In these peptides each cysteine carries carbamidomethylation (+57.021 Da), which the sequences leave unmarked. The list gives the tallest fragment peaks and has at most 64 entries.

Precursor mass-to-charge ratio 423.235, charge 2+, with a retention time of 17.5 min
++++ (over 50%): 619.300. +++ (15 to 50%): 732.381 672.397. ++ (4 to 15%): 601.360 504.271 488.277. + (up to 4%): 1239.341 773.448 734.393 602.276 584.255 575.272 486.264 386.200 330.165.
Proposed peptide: LIDTLDR
Certainty: high, 98%
PTMs: none | Calculated monoisotopic mass: 844.4654 Da | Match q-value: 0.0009 | Neutral mass: 844.455 Da | Order not shown by the fragments: T4-R7
Peak annotations: 619.300 [y5]; 732.381 [y6]; 504.271 [y4]; 602.276 [y5-NH3]; 386.200 [y3-NH3]; 486.264 [y4-H2O]; 330.165 [IDT internal]

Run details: This one is from Periconia digitata. Experimental condition: strain: Y3 (CNCM I-4278); material: mycelium. Digested with trypsin. Instrument for these spectra: timsTOF Pro.